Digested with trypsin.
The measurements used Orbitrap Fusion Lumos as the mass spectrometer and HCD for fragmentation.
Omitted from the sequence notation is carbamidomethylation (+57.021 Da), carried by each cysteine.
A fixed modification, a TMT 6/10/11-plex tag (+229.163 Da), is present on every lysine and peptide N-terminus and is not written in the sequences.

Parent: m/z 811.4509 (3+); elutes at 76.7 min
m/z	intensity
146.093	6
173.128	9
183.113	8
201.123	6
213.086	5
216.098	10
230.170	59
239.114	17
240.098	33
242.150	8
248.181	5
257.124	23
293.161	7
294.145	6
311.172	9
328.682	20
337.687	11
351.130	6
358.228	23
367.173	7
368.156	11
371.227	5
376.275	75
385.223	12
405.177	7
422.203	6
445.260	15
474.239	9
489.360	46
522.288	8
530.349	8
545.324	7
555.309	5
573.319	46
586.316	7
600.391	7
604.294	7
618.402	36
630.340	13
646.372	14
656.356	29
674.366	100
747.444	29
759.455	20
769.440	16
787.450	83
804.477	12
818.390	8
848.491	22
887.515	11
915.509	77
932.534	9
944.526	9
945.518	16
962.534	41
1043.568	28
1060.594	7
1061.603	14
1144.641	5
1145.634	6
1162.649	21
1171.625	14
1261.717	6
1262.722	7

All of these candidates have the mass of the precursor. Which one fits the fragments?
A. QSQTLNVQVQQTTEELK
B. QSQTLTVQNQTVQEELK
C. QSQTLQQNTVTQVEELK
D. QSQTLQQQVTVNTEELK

QSQTLQQQVTVNTEELK, candidate D. Series b and y, matched ions: 10 for A, 9 for B, 11 for C and 17 for D.

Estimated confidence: almost certain, 99%
Peak assignments: 173.128 int. VT-28, 183.113 int. VT-18, 201.123 int. VT, 216.098 int. SQ, 230.170 tag ion, 242.150 int. LQ, 257.124 int. QQ, 358.228 b(1), 376.275 y(1), 445.260 b(2), 489.360 y(2), 545.324 a(3), 555.309 b(3)-18, 573.319 b(3), 600.391 y(3)-18, 618.402 y(3), 646.372 a(4), 656.356 b(4)-18, 674.366 b(4), 747.444 y(4), 759.455 a(5), 769.440 b(5)-18, 787.450 b(5), 848.491 y(5), 887.515 a(6), 915.509 b(6), 944.526 y(6)-18, 962.534 y(6), 1043.568 b(7), 1061.603 y(7), 1144.641 y(8)-18, 1145.634 y(8)-17, 1162.649 y(8), 1171.625 b(8), 1261.717 y(9), 1262.722 y(9) M+1